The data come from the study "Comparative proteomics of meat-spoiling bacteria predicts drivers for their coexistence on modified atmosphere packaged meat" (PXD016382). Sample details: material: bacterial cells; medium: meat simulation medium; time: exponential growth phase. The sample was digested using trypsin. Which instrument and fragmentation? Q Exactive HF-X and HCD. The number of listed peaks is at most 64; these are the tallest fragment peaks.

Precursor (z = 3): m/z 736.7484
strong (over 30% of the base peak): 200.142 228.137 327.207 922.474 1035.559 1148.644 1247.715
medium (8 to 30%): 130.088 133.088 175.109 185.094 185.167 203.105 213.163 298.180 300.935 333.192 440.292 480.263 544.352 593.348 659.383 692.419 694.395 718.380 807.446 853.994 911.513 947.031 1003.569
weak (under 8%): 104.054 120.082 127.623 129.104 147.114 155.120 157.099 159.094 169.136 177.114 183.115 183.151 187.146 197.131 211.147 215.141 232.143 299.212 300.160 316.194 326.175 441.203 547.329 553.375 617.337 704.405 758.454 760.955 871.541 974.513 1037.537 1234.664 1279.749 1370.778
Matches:
#1 TTLADWLQTGHILVN(+0.98)GIQVK 90%
Elemental formula: C100H162N26O30; Monoisotopic mass: 2207.1950 Da; Precursor error: +12.8 ppm; Intensity explained: 16%; Bonds covered: 12 of 19; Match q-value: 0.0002; Order not shown by the fragments: T9-I12, G16-V19
What each peak is: 129.104 y1-H2O, 130.088 y1-NH3, 147.114 y1, 159.094 immonium W, 175.109 a2, 185.094 b2-H2O, 203.105 b2, 298.180 b3-H2O, 316.194 b3, 544.352 y5, 659.383 y6, 704.405 y13^2+, 758.454 y7, 760.955 y14^2+, 853.994 y15^2+, 871.541 y8, 911.513 y16^2+, 947.031 y17^2+, 1003.569 y18^2+, 1279.749 y12